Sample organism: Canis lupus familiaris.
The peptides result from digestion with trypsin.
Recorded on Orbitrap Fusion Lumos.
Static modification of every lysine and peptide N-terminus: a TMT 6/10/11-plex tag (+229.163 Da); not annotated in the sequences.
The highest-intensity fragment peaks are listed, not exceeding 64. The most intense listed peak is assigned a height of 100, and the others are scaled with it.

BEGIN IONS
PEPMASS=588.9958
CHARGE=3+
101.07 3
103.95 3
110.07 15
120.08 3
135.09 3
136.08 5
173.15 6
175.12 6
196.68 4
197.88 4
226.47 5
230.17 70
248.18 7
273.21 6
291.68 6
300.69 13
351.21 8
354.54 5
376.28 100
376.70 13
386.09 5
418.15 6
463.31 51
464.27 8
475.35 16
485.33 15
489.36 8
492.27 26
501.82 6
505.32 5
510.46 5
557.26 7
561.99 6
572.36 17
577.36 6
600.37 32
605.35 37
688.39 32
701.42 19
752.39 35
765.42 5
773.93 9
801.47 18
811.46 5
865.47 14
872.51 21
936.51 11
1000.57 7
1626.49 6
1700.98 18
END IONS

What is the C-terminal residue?
Lysine, symbol K.

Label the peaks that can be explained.
376.28	y1+ +K
463.31	y2+ +S
600.37	y3+ +H
300.69	y3++
701.42	y4+ +T
351.21	y4++
492.27	b2+ +DF
605.35	b3+ +L
752.39	b4+ +M(+15.99)
865.47	b5+ +L
936.51	b6+ +A
291.68	y3-H2O++
811.46	y5-H2O+
688.39	b4-CH4SO+
801.47	b5-CH4SO+
872.51	b6-CH4SO+
1000.57	b7-CH4SO+
464.27	a2+
577.36	a3+
101.07	immonium Q
110.07	immonium H
120.08	immonium F
230.17	cleaved tag

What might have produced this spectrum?
DFLM(+15.99)LAQTHSK (confident)

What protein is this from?
Oxysterol-binding protein (OSBP, A0A8P0NA56), residues 286 to 296.